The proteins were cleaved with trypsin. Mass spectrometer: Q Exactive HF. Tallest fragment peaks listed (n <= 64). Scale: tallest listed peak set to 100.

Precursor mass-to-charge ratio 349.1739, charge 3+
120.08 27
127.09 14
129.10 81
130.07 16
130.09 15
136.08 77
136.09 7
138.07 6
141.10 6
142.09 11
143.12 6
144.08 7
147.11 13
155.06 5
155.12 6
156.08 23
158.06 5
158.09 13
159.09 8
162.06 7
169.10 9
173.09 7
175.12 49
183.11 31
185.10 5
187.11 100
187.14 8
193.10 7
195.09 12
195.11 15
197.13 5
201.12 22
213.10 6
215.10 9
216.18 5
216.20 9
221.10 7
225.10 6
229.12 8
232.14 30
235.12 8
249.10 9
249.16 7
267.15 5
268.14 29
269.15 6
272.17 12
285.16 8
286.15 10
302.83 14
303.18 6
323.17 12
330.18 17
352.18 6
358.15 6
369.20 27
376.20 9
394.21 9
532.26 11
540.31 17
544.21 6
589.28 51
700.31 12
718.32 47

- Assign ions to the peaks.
  175.12 (y_1+ +R), 232.14 (y_2+ +G), 369.20 (y_3+ +H), 185.10 (y_3++), 532.26 (y_4+ +Y), 589.28 (y_5+ +G), 718.32 (y_6+ +E), 229.12 (b_2+ +LD), 158.09 (y_1-NH3+), 352.18 (y_3-NH3+), 700.31 (y_6-H2O+), 201.12 (a_2+), 358.15 (internal GYH), 136.08 (imm(Y))

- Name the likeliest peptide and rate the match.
  LDVEGYHGR
Est. probability: 99%

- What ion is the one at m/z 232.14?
  The peak at m/z 232.14 is the ion y_2+, which here means the last 2 residues (GR), charge 1+.

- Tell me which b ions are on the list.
  b2.